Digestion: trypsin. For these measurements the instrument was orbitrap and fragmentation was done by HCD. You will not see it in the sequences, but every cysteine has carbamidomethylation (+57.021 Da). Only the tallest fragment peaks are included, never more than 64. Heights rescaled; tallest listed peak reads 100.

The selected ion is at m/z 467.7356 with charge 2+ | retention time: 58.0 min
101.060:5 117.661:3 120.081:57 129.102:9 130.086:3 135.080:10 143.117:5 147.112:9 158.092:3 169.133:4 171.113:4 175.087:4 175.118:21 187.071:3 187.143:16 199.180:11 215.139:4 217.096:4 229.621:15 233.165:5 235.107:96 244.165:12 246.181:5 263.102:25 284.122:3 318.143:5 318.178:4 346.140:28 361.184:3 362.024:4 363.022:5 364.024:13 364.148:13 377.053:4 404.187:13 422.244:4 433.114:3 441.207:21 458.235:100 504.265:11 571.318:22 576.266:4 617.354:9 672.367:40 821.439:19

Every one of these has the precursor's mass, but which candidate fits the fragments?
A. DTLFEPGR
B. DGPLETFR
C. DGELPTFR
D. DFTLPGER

D, sequence DFTLPGER. The b and y ion matches total 3 for A, 1 for B, 1 for C and 8 for D.

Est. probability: 99%
Labelled peaks:
458.235 → y(4)
235.107 → a(2)
120.081 → imm. F
672.367 → y(6)
346.140 → b(3)-H2O
263.102 → b(2)
571.318 → y(5)
441.207 → y(4)-NH3
175.118 → y(1)
187.143 → internal-TL-CO
229.621 → y(4)^2+
364.148 → b(3)
215.139 → internal-TL
361.184 → y(3)
187.071 → internal-GE
158.092 → y(1)-NH3
284.122 → internal-PGE